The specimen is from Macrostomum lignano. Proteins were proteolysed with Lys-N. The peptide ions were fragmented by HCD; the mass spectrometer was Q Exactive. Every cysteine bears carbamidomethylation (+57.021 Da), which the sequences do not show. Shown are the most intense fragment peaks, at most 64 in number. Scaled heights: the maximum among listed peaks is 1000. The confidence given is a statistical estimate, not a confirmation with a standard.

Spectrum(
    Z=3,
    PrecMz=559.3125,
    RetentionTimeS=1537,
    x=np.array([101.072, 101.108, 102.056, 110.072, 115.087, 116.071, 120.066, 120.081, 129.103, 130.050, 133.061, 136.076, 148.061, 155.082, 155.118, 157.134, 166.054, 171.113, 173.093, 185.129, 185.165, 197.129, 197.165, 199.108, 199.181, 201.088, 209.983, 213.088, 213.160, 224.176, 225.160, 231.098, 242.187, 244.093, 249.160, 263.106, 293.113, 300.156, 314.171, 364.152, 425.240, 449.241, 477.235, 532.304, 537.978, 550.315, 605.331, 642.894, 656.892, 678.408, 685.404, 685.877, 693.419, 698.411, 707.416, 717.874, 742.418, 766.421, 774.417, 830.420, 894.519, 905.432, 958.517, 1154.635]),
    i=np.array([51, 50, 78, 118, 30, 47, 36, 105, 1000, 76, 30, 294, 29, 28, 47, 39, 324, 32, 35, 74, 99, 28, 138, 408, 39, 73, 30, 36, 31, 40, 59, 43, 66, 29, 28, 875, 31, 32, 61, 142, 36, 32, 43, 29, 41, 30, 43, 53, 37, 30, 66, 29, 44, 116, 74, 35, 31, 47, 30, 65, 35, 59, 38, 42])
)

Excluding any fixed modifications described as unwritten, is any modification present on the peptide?
Yes, the following: oxidation on M14.

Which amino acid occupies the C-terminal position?
M, that is, methionine.

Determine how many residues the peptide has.
Number of residues: 14.

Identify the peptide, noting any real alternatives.
KLAEYIKNRPVTPM(+15.99) - secure, 99%

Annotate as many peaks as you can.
[(166.054, "y1"), (263.106, "y2"), (364.152, "y3"), (830.420, "y7"), (958.517, "y8"), (717.874, "y12^2"), (774.417, "y13^2"), (242.187, "b2"), (605.331, "b5"), (656.892, "b11^2"), (707.416, "b12^2"), (199.108, "y2-CH4SO"), (300.156, "y3-CH4SO"), (766.421, "y7-CH4SO"), (894.519, "y8-CH4SO"), (685.877, "y12-CH4SO^2"), (742.418, "y13-CH4SO^2"), (224.176, "b2-H2O"), (225.160, "b2-NH3"), (425.240, "b4-NH3"), (550.315, "b9-NH3^2"), (698.411, "b12-H2O^2"), (101.108, "a1"), (537.978, "precursor-CH4SO^3"), (314.171, "internal LAE"), (477.235, "internal LAEY"), (102.056, "imm E"), (136.076, "imm Y")]

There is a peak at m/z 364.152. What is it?
mz=364.152; ion=y3; description=the last 3 residues (TPM), charge 1+